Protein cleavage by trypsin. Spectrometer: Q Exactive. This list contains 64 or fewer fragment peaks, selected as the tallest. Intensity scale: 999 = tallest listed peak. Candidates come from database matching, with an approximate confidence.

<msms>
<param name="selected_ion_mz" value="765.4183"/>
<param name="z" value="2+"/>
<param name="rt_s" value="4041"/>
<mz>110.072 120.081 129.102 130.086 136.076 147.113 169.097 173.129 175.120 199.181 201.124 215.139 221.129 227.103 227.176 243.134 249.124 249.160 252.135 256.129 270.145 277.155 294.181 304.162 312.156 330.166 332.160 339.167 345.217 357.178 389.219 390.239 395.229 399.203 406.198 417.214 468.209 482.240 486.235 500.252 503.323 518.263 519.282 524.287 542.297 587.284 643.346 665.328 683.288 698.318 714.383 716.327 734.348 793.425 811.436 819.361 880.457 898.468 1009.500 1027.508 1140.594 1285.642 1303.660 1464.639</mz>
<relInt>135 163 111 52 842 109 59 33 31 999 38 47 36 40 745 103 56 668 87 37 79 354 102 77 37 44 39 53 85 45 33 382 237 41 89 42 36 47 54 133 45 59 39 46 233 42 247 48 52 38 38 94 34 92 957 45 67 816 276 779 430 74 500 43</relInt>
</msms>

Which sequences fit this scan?
LIYLESPATFTFK (prob. 0.99)

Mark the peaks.
immonium F: 120.081
y1-H2O: 129.102
y1-NH3: 130.086
immonium Y: 136.076
y1: 147.113
internal PA: 169.097
a2: 199.181
internal LE-CO: 215.139
internal TF-CO: 221.129
b2: 227.176
internal LE: 243.134
internal TF: 249.124
internal PAT-H2O: 252.135
internal SPA: 256.129
internal PAT: 270.145
y2-NH3: 277.155
y2: 294.181
internal LES-H2O: 312.156
internal LES: 330.166
internal SPAT: 357.178
b3: 390.239
y3: 395.229
internal YLE: 406.198
internal PATF: 417.214
b4: 503.323
internal PATFT: 518.263
internal IYLE: 519.282
y4-H2O: 524.287
y4: 542.297
y5: 643.346
internal PATFTF: 665.328
y6: 714.383
y7-H2O: 793.425
y7: 811.436
y8-H2O: 880.457
y8: 898.468
y9-H2O: 1009.500
y9: 1027.508
y10: 1140.594
y11-H2O: 1285.642
y11: 1303.660

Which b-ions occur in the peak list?
b2, b3 and b4.

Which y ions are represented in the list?
y1, y2, y3, y4, y5, y6, y7, y8, y9, y10 and y11.

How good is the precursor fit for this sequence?
With a calculated m/z of 765.4161, the error comes to +2.8 ppm.